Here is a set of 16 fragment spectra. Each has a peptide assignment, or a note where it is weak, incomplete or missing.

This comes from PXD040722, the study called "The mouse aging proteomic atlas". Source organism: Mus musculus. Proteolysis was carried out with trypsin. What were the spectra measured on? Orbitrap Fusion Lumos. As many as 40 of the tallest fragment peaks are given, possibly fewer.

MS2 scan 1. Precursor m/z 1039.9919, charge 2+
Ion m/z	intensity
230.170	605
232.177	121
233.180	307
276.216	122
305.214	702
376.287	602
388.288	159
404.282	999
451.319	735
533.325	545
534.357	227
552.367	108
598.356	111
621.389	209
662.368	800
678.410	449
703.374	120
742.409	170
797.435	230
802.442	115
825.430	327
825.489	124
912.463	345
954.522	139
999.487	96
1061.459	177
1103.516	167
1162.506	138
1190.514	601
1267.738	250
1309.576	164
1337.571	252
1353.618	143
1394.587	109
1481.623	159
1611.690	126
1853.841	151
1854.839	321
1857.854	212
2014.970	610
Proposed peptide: [+304.2071]-VEEYSC[+45.9877]EFGSM[+15.9949]K[+304.2071] (probable)
Peaks accounted for: 305.214 = intact tag; 376.287 = a1; 404.282 = b1; 451.319 = y1; 533.325 = b2; 534.357 = y2-CH4SO; 598.356 = y2; 621.389 = y3-CH4SO; 662.368 = b3; 678.410 = y4-CH4SO; 742.409 = y4; 797.435 = a4; 825.430 = b4; 912.463 = b5; 954.522 = y6-CH4SO; 1061.459 = b6; 1103.516 = y7-CH4SO; 1309.576 = a8; 1337.571 = b8; 1353.618 = y9-CH4SO; 1394.587 = b9; 1481.623 = b10; 1611.690 = y11-CH4SO

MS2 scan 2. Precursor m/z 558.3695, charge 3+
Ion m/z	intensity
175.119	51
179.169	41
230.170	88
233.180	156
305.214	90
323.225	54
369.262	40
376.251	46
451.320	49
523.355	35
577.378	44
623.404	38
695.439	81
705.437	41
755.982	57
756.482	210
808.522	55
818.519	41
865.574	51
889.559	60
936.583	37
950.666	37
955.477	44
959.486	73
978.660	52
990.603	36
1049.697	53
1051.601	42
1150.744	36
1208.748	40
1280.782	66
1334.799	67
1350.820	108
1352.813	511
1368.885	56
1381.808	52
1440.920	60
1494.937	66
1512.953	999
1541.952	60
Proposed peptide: (tmtpro)-K(tmtpro)VRGTAK(tmtpro) with an M+1 precursor (unlikely)
Peaks accounted for: 305.214 = intact tag; 369.262 = b1++; 451.320 = y1; 623.404 = y3; 818.519 = y5-H2O; 1049.697 = b4; 1150.744 = b5

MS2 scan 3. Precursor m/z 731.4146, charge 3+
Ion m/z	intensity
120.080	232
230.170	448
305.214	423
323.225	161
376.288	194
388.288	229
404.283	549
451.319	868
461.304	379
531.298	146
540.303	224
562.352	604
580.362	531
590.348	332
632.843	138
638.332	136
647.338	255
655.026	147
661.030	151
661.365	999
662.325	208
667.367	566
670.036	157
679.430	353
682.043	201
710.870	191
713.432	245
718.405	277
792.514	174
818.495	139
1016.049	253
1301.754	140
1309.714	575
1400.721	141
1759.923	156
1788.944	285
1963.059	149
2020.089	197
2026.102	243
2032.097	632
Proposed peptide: (tmtpro)-VGEATETALTTLVEK(tmtpro) with a sodium ion in place of a proton (+21.982 Da) (unlocalised) (probable)
Peaks accounted for: 305.214 = intact tag; 376.288 = a1; 404.283 = b1; 451.319 = y1; 461.304 = b2; 562.352 = a3; 580.362 = y2; 590.348 = b3; 679.430 = y3; 792.514 = y4; 1400.721 = b11; 1788.944 = y14

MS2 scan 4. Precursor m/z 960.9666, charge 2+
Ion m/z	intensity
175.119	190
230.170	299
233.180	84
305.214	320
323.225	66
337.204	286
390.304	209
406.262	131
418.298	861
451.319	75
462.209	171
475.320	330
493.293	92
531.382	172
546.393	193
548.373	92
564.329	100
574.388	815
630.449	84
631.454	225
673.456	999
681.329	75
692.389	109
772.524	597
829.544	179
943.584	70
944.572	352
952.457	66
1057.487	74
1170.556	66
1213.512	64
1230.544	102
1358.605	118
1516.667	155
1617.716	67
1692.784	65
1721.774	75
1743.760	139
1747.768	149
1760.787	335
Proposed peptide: [+304.2071]-TSAQNC[+45.9877]TLATTW[+3.9949]NR (possible)
Peaks accounted for: 175.119 = y1; 305.214 = intact tag; 406.262 = b1; 462.209 = y3-NH3; 493.293 = b2; 564.329 = b3; 681.329 = y5; 692.389 = b4; 952.457 = prec-NH3++

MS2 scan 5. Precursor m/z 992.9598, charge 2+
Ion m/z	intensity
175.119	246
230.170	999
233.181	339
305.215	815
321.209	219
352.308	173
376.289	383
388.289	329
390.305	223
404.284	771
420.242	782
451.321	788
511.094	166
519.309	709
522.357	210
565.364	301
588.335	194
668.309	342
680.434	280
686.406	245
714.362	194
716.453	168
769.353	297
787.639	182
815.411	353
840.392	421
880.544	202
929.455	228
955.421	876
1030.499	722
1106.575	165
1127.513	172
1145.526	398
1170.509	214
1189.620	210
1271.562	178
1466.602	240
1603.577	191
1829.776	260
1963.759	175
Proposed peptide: [+304.2071]-VDC[+45.9877]TAN[+0.9840]TNTC[+45.9877]NK[+304.2071] (probable)
Peaks accounted for: 305.215 = intact tag; 376.289 = a1; 404.284 = b1; 451.321 = y1; 519.309 = b2; 565.364 = y2; 668.309 = b3; 714.362 = y3; 769.353 = b4; 815.411 = y4; 840.392 = b5; 929.455 = y5; 955.421 = b6; 1030.499 = y6; 1127.513 = y7-H2O; 1145.526 = y7; 1170.509 = b8; 1271.562 = b9; 1466.602 = y10

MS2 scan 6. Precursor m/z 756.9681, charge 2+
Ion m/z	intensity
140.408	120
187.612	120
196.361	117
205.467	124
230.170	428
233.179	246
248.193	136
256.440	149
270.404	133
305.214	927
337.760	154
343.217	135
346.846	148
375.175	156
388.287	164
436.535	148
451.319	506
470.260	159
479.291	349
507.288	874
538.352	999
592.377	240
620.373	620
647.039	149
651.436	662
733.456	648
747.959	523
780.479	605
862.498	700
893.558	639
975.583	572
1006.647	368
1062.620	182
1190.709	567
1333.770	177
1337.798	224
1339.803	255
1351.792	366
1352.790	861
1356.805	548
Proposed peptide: (tmtpro)-W(ox)LLELSK(tmtpro) (probable)
Chemical formula: C59[13C]14H119N11[15N]4O18; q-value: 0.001; Order taken from the database: none
Peaks accounted for: 305.214 = intact tag; 451.319 = y1; 479.291 = a1; 507.288 = b1; 538.352 = y2; 592.377 = a2; 620.373 = b2; 651.436 = y3; 733.456 = b3; 747.959 = prec-H2O++; 780.479 = y4; 862.498 = b4; 893.558 = y5; 975.583 = b5; 1006.647 = y6; 1062.620 = b6

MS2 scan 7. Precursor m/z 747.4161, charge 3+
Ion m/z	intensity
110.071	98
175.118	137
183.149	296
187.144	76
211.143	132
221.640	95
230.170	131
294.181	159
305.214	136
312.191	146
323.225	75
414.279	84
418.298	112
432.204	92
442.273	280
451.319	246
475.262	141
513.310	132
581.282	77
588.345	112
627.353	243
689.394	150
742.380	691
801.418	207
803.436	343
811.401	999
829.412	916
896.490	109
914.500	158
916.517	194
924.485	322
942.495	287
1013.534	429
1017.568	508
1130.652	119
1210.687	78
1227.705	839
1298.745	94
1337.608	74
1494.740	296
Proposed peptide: (tmtpro)-HANDSLAPITLNTITAAGR (confident)
Chemical formula: C90[13C]7H163N27[15N]2O31; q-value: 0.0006; Order taken from the database: T15-G18
Peaks accounted for: 110.071 = immonium H; 175.118 = y1; 183.149 = int. PI-CO; 211.143 = int. PI; 221.640 = b1++; 294.181 = int. PIT-H2O; 305.214 = intact tag; 312.191 = int. PIT; 414.279 = a1; 442.273 = b1; 475.262 = y5; 513.310 = b2; 588.345 = y6; 627.353 = b3; 689.394 = y7; 742.380 = b4; 801.418 = a5; 803.436 = y8; 811.401 = b5-H2O; 829.412 = b5; 914.500 = a6; 916.517 = y9; 924.485 = b6-H2O; 942.495 = b6; 1013.534 = b7; 1017.568 = y10; 1130.652 = y11; 1210.687 = y12-NH3; 1227.705 = y12; 1298.745 = y13

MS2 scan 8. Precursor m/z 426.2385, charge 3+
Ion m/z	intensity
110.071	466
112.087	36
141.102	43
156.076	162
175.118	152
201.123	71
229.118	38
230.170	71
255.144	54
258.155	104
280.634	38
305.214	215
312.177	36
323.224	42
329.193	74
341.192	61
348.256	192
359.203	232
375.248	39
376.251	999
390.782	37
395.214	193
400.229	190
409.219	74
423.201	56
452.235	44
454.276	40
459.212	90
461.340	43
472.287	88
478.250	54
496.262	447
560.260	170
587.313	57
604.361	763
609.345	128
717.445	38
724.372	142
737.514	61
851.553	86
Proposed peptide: (tmtpro)-ALDLTM(ox)RH (confident)
Chemical formula: C48[13C]7H94N14[15N]2O16S; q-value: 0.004; Order taken from the database: L2-D3
Peaks accounted for: 110.071 = immonium H; 112.087 = immonium R-NH3; 156.076 = y1; 201.123 = int. LD-CO; 229.118 = int. LD; 280.634 = y4++; 305.214 = intact tag; 312.177 = y2; 348.256 = a1; 376.251 = b1; 395.214 = y3-CH4SO; 459.212 = y3; 461.340 = a2; 496.262 = y4-CH4SO; 560.260 = y4; 604.361 = b3; 609.345 = y5-CH4SO; 717.445 = b4; 724.372 = y6-CH4SO

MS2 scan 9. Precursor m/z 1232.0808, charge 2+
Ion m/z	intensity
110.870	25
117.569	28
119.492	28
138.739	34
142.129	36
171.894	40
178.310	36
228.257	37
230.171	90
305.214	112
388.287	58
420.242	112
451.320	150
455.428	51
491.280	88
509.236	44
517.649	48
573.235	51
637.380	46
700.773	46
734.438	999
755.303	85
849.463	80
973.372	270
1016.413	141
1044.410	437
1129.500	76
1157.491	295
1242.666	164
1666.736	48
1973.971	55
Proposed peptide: [+304.2071]-DC[+45.9877]GEW[+31.9898]AIP[+15.9949]GGMVDPGEK[+304.2071] (unlikely); or [+304.2071]-DC[+45.9877]GEW[+31.9898]AIPGGM[+15.9949]VDPGEK[+304.2071] (unlikely)
Peaks accounted for (top candidate): 305.214 = intact tag; 420.242 = b1; 451.320 = y1; 573.235 = int. P[+15.9949]GGMVD; 637.380 = y3; 734.438 = y4; 755.303 = b4; 849.463 = y5; 973.372 = b5; 1016.413 = a6; 1044.410 = b6; 1129.500 = a7; 1157.491 = b7

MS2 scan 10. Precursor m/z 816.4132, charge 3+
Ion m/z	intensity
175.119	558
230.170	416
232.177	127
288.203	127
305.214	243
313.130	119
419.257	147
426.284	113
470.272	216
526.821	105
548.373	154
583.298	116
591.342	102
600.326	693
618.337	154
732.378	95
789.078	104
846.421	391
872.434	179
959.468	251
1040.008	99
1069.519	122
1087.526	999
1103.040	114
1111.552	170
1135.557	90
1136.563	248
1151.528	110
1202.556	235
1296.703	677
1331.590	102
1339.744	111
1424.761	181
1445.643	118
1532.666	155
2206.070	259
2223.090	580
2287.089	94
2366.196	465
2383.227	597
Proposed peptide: (tmtpro)-NK(tmtpro)SNEDQSM(ox)GNW(ox)QIR (likely)
Peaks accounted for: 175.119 = y1; 288.203 = y2; 305.214 = intact tag; 419.257 = b1; 426.284 = b2++; 526.821 = b4++; 591.342 = b5++; 600.326 = y4-H2O; 618.337 = y4; 732.378 = y5; 872.434 = y7-CH4SO; 959.468 = y8-CH4SO; 1087.526 = y9-CH4SO; 1151.528 = y9; 1202.556 = y10-CH4SO; 1296.703 = b6; 1331.590 = y11-CH4SO; 1424.761 = b7; 1445.643 = y12-CH4SO; 1532.666 = y13-CH4SO

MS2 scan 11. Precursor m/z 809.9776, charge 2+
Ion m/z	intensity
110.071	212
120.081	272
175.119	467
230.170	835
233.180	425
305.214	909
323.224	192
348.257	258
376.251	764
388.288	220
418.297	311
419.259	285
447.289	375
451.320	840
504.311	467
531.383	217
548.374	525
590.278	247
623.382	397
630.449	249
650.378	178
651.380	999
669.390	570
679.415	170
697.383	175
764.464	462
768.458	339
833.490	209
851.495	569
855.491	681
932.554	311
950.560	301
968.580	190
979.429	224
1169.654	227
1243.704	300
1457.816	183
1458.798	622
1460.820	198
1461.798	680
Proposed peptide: (tmtpro)-AAGFISVW(diox)K(tmtpro) (probable)
Chemical formula: C64[13C]14H121N13[15N]4O19; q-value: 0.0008; Order taken from the database: none
Peaks accounted for: 120.081 = immonium F; 305.214 = intact tag; 348.257 = a1; 376.251 = b1; 447.289 = b2; 451.320 = y1; 504.311 = b3; 623.382 = a4; 651.380 = b4; 669.390 = y2; 764.464 = b5; 768.458 = y3; 833.490 = b6-H2O; 851.495 = b6; 855.491 = y4; 932.554 = b7-H2O; 950.560 = b7; 968.580 = y5; 1243.704 = y8

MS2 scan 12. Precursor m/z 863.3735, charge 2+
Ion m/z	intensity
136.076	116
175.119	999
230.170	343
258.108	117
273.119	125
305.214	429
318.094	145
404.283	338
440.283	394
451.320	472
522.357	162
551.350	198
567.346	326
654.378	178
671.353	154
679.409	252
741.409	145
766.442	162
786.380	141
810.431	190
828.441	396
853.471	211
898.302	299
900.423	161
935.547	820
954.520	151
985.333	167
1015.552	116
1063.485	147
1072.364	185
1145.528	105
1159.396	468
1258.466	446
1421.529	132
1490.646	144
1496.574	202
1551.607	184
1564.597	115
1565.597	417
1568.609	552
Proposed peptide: [+304.2071]-YVSSSPC[+45.9877]AAC[+45.9877]ADR (probable)
Peaks accounted for: 136.076 = immonium Y; 175.119 = y1; 273.119 = y2-NH3; 305.214 = intact tag; 318.094 = int. PC[+45.9877]A; 440.283 = a1; 567.346 = b2; 654.378 = b3; 741.409 = b4; 810.431 = b5-H2O; 828.441 = b5; 898.302 = y8; 985.333 = y9; 1072.364 = y10; 1145.528 = b8; 1159.396 = y11; 1258.466 = y12

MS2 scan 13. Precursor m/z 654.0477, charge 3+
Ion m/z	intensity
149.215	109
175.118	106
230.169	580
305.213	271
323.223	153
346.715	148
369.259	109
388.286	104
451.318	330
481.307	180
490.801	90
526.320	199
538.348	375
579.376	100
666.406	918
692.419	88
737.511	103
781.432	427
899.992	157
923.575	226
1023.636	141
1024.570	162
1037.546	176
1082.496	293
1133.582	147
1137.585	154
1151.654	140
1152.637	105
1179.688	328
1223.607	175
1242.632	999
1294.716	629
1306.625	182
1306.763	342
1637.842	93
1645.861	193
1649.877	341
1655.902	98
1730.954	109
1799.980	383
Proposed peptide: (tmtpro)-K(tmtpro)GEGAQN(deam)QSK(tmtpro) (confident)
Chemical formula: C65[13C]21H145N17[15N]6O27; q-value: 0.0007; Order taken from the database: G2-E3
Peaks accounted for: 305.213 = intact tag; 369.259 = b1++; 451.318 = y1; 490.801 = b4++; 526.320 = b5++; 538.348 = y2; 666.406 = y3; 737.511 = b1; 781.432 = y4; 923.575 = b3; 1037.546 = y7; 1179.688 = b6; 1223.607 = y9; 1294.716 = b7

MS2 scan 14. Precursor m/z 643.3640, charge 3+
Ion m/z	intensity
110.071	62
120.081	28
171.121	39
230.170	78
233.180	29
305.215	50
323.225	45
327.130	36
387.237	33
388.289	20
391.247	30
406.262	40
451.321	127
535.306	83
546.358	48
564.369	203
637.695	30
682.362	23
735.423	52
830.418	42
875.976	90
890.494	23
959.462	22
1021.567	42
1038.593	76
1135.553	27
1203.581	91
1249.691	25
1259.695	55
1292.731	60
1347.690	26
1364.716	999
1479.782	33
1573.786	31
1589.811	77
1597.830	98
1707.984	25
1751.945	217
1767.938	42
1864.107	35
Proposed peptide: (tmtpro)-TEISFRPNDP(ox)K(tmtpro) (probable)
Chemical formula: C73[13C]14H140N18[15N]4O26; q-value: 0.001; Order taken from the database: I3-S4, F5-R6, P7-N8
Peaks accounted for: 120.081 = immonium F; 305.215 = intact tag; 327.130 = int. PND; 406.262 = b1; 451.321 = y1; 535.306 = b2; 546.358 = y2-H2O; 564.369 = y2; 637.695 = prec-NH3+++; 735.423 = b4; 890.494 = y5; 1021.567 = b6-NH3; 1038.593 = b6; 1249.691 = b8; 1347.690 = b9-NH3; 1364.716 = b9

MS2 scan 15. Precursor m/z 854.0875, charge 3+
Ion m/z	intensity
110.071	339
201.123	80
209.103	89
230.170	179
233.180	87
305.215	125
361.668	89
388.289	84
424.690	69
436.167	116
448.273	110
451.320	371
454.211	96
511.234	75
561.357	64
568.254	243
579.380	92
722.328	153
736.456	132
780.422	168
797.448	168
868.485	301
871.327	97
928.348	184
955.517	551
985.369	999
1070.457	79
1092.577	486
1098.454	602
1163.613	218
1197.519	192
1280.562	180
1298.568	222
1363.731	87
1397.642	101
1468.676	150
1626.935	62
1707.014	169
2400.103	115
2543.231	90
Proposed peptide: [+304.2071]-C[+45.9877]GGPGC[+45.9877]GGLVTVAHSAW[+31.9898]QK[+304.2071] (possible)
Peaks accounted for: 110.071 = immonium H; 201.123 = int. VT; 209.103 = int. AH; 305.215 = intact tag; 451.320 = y1; 454.211 = b1; 511.234 = b2; 568.254 = b3; 579.380 = y2; 722.328 = b5; 780.422 = y3-NH3; 797.448 = y3; 868.485 = y4; 871.327 = b6; 928.348 = b7; 955.517 = y5; 985.369 = b8; 1070.457 = a9; 1092.577 = y6; 1098.454 = b9; 1163.613 = y7; 1197.519 = b10; 1280.562 = b11-H2O; 1298.568 = b11; 1363.731 = y9; 1397.642 = b12; 1468.676 = b13

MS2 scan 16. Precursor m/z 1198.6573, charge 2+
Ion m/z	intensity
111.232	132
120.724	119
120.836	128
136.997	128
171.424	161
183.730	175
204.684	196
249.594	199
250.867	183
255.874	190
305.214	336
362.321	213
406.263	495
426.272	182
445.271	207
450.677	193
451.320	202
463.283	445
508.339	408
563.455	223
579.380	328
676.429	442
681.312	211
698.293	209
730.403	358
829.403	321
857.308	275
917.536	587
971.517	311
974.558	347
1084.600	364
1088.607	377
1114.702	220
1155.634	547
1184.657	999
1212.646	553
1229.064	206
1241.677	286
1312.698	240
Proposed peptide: (tmtpro)-TGPP(ox)GPSGIAGPP(ox)GPP(ox)GAAGK(tmtpro) (possible)
Peaks accounted for: 305.214 = intact tag; 406.263 = b1; 445.271 = b2-H2O; 451.320 = y1; 463.283 = b2; 508.339 = y2; 579.380 = y3; 730.403 = b5; 917.536 = y7; 971.517 = b8; 974.558 = y8; 1084.600 = b9; 1155.634 = b10; 1184.657 = y10; 1212.646 = b11; 1241.677 = y11; 1312.698 = y12